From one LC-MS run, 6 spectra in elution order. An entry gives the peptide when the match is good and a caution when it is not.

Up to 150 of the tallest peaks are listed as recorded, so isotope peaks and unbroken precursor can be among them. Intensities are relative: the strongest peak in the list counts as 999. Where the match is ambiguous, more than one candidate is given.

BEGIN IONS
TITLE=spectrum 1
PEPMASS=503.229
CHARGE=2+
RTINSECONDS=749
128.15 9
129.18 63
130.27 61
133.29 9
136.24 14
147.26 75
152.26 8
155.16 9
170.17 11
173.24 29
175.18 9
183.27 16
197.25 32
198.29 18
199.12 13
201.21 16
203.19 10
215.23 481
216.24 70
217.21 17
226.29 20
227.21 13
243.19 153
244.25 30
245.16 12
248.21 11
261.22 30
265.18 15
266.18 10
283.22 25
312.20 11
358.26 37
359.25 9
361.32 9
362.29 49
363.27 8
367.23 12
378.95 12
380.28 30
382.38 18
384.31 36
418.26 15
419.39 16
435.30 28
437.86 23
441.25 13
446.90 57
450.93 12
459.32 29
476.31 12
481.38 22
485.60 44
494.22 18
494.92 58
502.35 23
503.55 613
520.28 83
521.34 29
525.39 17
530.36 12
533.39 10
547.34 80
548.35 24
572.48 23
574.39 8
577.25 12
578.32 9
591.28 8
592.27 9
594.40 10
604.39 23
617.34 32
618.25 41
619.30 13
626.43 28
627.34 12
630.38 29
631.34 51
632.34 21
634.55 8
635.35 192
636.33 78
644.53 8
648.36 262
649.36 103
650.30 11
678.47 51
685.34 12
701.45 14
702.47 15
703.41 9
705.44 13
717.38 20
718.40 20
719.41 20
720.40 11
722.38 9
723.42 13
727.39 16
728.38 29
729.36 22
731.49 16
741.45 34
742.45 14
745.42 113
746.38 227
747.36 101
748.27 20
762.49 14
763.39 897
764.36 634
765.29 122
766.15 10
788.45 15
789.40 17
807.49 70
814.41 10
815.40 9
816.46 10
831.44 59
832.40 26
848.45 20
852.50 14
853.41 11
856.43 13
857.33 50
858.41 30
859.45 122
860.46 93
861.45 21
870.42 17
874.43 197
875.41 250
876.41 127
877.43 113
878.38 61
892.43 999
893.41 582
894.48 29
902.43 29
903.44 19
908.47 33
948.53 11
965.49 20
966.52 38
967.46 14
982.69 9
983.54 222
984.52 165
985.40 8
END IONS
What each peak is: 892.43: y7, 763.39: y6, 893.41: y7 iso1, 215.23: a2, 875.41: y7-17, 746.38: y6-17, 874.43: y7-18, 243.19: b2, 876.41: y7-17 iso1, 859.45: b7, 745.42: b6 or y6-18, 747.36: y6-17 iso1, 147.26: y1, 129.18: y1-18, 831.44: a7, 362.29: y3, 261.22: y2, 380.28: b3, 481.38: b4, 717.38: a6, 363.27: y3 iso1
Rank 1: LEDTYTNK plus a sodium ion in place of a proton (+21.982 Da), site not determined
Confidence: probable

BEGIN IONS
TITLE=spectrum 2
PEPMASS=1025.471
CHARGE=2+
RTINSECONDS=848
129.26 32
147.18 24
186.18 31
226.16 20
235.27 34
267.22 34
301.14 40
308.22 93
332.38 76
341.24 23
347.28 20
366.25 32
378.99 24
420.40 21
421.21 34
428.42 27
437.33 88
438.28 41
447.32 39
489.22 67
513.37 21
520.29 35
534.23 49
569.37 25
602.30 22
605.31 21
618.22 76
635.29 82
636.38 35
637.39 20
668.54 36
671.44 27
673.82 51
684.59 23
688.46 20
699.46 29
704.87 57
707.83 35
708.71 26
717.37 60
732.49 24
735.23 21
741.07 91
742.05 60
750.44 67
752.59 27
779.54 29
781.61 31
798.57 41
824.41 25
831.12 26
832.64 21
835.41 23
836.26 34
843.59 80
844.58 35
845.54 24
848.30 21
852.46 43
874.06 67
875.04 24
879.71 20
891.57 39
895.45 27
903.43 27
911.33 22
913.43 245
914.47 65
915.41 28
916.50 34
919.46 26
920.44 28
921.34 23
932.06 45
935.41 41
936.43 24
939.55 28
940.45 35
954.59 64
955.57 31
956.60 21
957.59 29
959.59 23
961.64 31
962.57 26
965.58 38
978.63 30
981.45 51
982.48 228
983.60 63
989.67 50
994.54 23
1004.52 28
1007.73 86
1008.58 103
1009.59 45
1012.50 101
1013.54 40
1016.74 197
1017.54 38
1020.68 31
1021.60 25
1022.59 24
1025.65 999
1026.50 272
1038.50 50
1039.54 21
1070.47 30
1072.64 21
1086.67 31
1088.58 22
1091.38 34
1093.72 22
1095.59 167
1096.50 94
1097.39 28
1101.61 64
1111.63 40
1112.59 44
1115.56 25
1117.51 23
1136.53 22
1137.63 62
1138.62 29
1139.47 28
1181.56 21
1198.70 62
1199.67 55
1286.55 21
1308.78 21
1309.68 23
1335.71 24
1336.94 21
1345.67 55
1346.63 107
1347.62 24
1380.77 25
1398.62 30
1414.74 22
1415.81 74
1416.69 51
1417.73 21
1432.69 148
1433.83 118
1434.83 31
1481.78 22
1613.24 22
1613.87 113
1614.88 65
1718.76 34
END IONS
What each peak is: 913.43: y8, 1016.74: p-18(2+), 1432.69: y13, 1433.83: y13 iso1, 1012.50: y9, 635.29: y6, 618.22: b6, 332.38: y3, 489.22: b5, 874.06: y16(2+), 750.44: y7, 914.47: y8 iso1, 1198.70: y11, 1199.67: y11 iso1, 1038.50: b10, 534.23: y5, 852.46: b8, 1111.63: y10, 1013.54: y9 iso1, 447.32: y4, 668.54: y12(2+), 636.38: y6 iso1, 1718.76: b16, 781.61: y14(2+), 1398.62: b13-17, 895.45: y8-18, 824.41: a8, 1335.71: y12, 147.18: y1, 835.41: b8-17, 1414.74: y13-18, 1039.54: b10 iso1, 1181.56: y11-17
Rank 1: STDGQEPHSVVYDTSN[Deamidated]GKK
Confidence: secure
Mods: deamidation on N16 | Chemical formula: C85H132N24O35 | Monoisotopic mass: 2048.9287 Da | Residues the ladder does not order: S1-D3, G4-Q5, G17-K18

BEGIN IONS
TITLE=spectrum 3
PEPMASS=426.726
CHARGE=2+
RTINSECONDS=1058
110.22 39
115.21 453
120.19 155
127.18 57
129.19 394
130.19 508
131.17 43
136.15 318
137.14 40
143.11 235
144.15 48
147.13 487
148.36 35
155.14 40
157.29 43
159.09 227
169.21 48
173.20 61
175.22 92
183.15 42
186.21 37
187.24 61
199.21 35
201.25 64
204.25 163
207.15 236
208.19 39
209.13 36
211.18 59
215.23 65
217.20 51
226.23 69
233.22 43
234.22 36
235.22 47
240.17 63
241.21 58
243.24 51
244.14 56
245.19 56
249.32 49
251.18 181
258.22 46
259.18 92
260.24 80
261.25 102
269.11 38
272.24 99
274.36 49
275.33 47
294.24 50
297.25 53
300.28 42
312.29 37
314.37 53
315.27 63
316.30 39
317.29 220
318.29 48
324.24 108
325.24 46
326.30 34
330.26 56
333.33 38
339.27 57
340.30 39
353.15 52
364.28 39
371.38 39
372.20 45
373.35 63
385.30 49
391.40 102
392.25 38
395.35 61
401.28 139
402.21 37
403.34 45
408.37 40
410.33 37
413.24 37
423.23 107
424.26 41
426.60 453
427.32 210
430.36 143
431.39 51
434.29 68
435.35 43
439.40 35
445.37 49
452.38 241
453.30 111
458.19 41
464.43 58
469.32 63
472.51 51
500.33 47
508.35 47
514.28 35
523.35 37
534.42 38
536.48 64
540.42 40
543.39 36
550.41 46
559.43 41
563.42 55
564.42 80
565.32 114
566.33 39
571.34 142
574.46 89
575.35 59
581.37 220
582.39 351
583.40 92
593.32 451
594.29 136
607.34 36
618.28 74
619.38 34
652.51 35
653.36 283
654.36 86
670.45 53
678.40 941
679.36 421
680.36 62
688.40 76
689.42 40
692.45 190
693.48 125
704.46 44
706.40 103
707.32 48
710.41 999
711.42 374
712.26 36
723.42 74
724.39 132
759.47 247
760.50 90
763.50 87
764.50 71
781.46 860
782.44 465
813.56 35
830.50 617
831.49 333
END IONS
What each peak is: 710.41: y6, 781.46: y7, 147.13: y1, 782.44: y7 iso1, 115.21: a2, 593.32: b6, 129.19: y1-18, 711.42: y6 iso1, 143.11: b2, 581.37: y5, 317.29: y3, 692.45: y6-18, 430.36: y4, 594.29: b6 iso1, 565.32: a6, 423.23: b4, 706.40: b7, 391.40: y7(2+), 272.24: b3, 688.40: b7-18, 244.14: a3, 431.39: y4 iso1, 707.32: b7 iso1, 424.26: b4 iso1, 689.42: b7-18 iso1
Rank 1: AAEEIGIK + a sodium ion in place of a proton (+21.982 Da) (site open)
Confidence: probable

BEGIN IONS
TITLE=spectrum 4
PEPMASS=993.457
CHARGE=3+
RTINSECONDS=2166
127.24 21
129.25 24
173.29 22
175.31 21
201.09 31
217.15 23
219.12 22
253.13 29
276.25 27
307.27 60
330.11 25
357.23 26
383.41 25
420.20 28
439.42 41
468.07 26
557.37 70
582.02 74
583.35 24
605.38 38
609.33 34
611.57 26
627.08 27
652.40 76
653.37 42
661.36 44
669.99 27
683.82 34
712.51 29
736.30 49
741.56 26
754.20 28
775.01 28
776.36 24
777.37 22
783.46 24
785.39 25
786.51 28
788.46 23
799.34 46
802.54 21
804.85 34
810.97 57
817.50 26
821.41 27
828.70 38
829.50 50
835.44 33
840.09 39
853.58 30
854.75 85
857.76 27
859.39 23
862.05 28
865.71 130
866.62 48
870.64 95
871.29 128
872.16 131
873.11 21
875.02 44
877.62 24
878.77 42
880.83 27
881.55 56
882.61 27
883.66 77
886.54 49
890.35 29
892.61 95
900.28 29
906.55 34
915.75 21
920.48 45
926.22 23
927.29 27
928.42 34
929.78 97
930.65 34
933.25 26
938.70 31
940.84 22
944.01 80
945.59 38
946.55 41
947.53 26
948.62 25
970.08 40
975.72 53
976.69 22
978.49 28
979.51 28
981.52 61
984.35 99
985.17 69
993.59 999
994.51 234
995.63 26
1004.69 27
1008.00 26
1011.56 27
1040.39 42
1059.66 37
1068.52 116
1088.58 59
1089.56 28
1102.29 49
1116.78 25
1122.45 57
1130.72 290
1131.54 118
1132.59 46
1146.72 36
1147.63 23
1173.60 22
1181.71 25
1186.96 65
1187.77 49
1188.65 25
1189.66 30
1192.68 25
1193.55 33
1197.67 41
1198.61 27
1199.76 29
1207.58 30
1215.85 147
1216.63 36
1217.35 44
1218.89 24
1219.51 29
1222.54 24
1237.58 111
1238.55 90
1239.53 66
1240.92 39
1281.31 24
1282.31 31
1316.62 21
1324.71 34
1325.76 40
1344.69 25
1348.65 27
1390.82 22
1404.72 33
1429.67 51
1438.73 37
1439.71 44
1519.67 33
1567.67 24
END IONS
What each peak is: 1130.72: y21(2+), 1215.85: y23(2+), 865.71: y16(2+), 929.78: y17(2+), 946.55: y8, 1324.71: y25(2+), 201.09: b2, 947.53: y8 iso1, 817.50: y7, 330.11: b3, 1281.31: y24(2+), 788.46: y14(2+), 173.29: a2, 175.31: y1
Rank 1: AEESMGIGSEEKPGTGRDEAEMSPVVER isolated at M+1
Confidence: favoured

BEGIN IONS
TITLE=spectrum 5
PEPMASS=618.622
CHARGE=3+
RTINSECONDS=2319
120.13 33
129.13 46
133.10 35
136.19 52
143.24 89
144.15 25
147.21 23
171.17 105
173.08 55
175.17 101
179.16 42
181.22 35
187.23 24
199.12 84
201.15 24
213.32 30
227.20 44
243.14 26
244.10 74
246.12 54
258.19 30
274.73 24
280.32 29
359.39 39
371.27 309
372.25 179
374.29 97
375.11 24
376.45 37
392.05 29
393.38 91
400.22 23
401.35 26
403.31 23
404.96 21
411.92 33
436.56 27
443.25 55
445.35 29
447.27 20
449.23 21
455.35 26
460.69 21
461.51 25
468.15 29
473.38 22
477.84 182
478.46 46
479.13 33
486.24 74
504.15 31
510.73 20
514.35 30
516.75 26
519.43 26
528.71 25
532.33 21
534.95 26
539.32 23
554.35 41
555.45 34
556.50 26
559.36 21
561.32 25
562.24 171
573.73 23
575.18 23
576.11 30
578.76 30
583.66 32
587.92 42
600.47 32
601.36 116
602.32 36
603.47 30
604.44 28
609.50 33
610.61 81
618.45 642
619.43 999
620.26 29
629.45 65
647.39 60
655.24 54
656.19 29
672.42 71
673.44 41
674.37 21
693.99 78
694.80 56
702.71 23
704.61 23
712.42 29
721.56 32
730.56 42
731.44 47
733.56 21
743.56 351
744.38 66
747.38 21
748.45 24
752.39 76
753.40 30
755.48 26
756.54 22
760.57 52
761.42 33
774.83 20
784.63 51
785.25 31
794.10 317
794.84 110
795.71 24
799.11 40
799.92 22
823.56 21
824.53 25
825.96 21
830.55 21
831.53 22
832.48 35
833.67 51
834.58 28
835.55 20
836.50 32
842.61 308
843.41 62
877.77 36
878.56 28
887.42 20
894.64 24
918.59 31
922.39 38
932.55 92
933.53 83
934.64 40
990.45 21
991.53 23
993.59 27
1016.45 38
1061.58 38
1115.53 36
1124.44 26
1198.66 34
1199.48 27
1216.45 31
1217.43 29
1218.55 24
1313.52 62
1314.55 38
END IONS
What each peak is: 743.56: y13(2+), 794.10: y14(2+), 371.27: y3, 842.61: y15(2+), 601.36: y5, 171.17: b2, 175.17: y1, 932.55: y8, 393.38: b8(2+), 143.24: a2, 693.99: y12(2+), 486.24: y4, 672.42: y6, 629.45: y11(2+), 136.19: imm Y, 673.44: y6 iso1, 922.39: b9, 602.32: y5 iso1, 578.76: y10(2+)
Rank 1: VAPTVETSDPYADDPVR with a sodium ion in place of a proton (+21.982 Da) (unlocalised)
Confidence: probable

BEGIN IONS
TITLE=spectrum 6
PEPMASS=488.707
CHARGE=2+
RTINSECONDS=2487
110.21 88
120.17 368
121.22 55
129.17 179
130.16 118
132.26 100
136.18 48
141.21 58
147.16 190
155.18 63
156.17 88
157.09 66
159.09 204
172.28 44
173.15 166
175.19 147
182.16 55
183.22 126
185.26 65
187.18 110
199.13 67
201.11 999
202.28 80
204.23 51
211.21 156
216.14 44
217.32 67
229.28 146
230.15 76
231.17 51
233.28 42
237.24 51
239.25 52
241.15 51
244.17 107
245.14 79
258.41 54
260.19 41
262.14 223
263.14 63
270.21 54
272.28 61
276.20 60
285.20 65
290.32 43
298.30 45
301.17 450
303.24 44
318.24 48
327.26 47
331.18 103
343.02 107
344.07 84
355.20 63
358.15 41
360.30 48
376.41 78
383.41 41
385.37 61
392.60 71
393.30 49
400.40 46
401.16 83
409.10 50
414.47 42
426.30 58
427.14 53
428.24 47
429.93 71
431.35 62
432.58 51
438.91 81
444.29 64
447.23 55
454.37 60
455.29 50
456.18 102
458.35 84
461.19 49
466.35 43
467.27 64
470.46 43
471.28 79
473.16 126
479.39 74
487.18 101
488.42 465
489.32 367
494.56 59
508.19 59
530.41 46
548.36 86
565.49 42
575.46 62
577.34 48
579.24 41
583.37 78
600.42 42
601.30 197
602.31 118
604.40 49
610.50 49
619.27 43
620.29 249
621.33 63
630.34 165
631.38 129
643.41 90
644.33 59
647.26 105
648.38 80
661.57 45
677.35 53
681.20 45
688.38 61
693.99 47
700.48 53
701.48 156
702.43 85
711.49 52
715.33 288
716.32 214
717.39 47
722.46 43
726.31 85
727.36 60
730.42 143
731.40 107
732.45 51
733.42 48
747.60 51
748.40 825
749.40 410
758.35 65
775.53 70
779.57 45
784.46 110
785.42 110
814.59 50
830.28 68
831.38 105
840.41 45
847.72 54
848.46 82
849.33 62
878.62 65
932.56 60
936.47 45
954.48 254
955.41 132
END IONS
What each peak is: 201.11: a2, 748.40: y6, 301.17: y5(2+), 749.40: y6 iso1, 120.17: imm F, 715.33: b6, 262.14: y2, 601.30: y5, 147.16: y1, 129.17: y1-18, 211.21: b2-18, 229.28: b2, 244.17: y2-18, 830.28: b7, 447.23: b4
Rank 1: DIFAMDDK with a sodium ion in place of a proton (+21.982 Da); the site is not settled
Confidence: probable

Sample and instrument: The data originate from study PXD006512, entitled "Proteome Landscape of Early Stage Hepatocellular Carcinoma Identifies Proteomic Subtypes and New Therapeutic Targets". Derived from Homo sapiens. Tissue lysed in T-PER, FASP tryptic digestion, high-pH reversed-phase tip fractionation into 6 fractions; nanoLC (C18, 78 min gradient) on Orbitrap Fusion, label-free DDA with HCD and ion-trap MS2. Peptides were generated by digestion with trypsin. Data were collected with HCD fragmentation on Orbitrap Fusion. The fragment scans are low resolution (about ±0.5 m/z).